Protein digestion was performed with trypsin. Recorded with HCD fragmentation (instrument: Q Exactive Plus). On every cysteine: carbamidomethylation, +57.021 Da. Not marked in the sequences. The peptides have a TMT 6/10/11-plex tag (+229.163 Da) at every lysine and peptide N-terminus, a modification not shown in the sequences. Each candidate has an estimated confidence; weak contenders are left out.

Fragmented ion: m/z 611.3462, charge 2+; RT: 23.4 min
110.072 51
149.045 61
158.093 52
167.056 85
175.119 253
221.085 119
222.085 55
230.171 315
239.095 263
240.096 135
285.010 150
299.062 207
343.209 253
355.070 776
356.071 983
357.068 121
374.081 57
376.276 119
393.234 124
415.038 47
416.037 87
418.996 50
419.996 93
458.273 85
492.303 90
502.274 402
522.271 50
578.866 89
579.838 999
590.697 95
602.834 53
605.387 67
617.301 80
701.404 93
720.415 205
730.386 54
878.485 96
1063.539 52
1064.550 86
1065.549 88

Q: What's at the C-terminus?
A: R, that is, arginine.

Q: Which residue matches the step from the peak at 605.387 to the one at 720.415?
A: That is a gap of 115.028, so it matches asparagine (N) with deamidation (residue mass 115.027).

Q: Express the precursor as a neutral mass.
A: 1220.678 Da, from (m/z − 1.00728) × 2.

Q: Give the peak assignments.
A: 175.12 is y1 +R, 502.27 is y5, 617.30 is y6 +N[Deamidated], 730.39 is y7 +L, 393.23 is b1 +Y, 492.30 is b2 +V, 605.39 is b3 +L, 720.42 is b4 +N[Deamidated], 158.09 is y1-NH3, 602.83 is precursor-NH3 2+, 230.17 is tag ion

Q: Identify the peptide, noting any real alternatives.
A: YVLN[Deamidated]AANAR
Certainty: secure, 99%

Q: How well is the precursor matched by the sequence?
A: Taking 611.3431 as the calculated m/z, the error equals +5.1 ppm.

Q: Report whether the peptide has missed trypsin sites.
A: None.

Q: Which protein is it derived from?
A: Malate synthase G (glcB, A0ABX6NK01), residues 124 to 132.